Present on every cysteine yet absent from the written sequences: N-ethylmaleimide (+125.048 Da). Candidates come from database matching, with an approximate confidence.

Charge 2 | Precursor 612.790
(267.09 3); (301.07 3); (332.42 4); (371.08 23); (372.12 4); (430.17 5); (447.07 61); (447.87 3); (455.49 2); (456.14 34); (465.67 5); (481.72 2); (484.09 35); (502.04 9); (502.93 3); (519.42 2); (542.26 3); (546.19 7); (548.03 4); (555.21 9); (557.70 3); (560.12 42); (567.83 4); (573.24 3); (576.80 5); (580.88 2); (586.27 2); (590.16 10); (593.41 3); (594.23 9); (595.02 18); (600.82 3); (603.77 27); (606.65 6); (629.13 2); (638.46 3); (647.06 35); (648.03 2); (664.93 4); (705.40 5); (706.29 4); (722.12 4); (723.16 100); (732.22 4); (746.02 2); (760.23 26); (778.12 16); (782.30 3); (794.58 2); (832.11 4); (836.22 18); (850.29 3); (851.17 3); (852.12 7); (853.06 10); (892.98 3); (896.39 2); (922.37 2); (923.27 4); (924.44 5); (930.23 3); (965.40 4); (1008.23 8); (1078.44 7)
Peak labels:
ion	m/z
y4	447.07
y5 +I	560.12
y6 +Y	723.16
y7 +I	836.22
y9 +GD	1008.23
b5	502.04
b7 +YI	778.12
b4-H2O	371.08
b5-H2O	484.09
b6-H2O	647.06
b7-H2O	760.23
precursor-H2O(2+)	603.77
b4-H2O iso1	372.12
y4 iso1	447.87
b5 iso1	502.93
b6-H2O iso1	648.03
Rank 1: ESGDIYIN(+0.98)GQK, probable, 95%
Chemical formula: C52H81N13O21
Calculated mass: 1223.5670 Da
Share of listed intensity explained: 63%
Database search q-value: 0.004
Measured neutral mass: 1223.565 Da

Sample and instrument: The enzyme used for digestion was trypsin. For these measurements the instrument was Orbitrap Fusion Lumos and fragmentation was done by CID. Fragment m/z values are accurate only to about 0.5.